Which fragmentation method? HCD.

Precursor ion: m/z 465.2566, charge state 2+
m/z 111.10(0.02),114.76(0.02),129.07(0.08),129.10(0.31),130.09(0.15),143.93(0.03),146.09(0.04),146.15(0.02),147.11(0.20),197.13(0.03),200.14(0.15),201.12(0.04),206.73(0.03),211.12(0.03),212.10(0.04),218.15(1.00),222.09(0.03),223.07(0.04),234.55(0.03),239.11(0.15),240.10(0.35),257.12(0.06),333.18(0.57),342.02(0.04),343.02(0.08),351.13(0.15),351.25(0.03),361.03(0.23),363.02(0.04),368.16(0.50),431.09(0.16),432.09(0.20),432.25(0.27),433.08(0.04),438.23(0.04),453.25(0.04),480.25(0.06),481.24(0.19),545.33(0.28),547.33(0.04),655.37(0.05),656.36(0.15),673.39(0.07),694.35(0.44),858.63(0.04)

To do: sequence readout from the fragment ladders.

A precursor at m/z 465.2566 with charge 2+ means a neutral mass of 928.499 Da.

y-ion series, C-terminus onward, starting at 19.018 (water plus a proton):
y1 147.11: +128.09 = K
y2 218.15: +71.04 = A
y3 333.18: +115.03 = D
y4 432.25: +99.07 = V
y5 545.33: +113.08 = L/I
y6 673.39: +128.06 = Q
Delta (MH+ - last y): 256.12 = a mass that would fit Q + Q

Putting the steps together: {256.12}QLVDAK. This is not a full sequence. L is written for L/I.

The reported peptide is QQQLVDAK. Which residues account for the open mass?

- QQ: calculated 256.117, observed 256.12
Calculated mass 928.498 Da; observed 928.499 Da.

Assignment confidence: very strong, 99%
Peak annotations: y2 (218.15), y3 (333.18), b3-NH3 (368.16), b6-H2O (694.35), b2-NH3 (240.10), y1-H2O (129.10), y5 (545.33), y4 (432.25), y1 (147.11), b4-NH3 (481.24), b2-H2O (239.11), y2-H2O (200.14), y6-NH3 (656.36), y1-NH3 (130.09), y6 (673.39), b4-H2O (480.25), b2 (257.12), y6-H2O (655.37), y2-NH3 (201.12)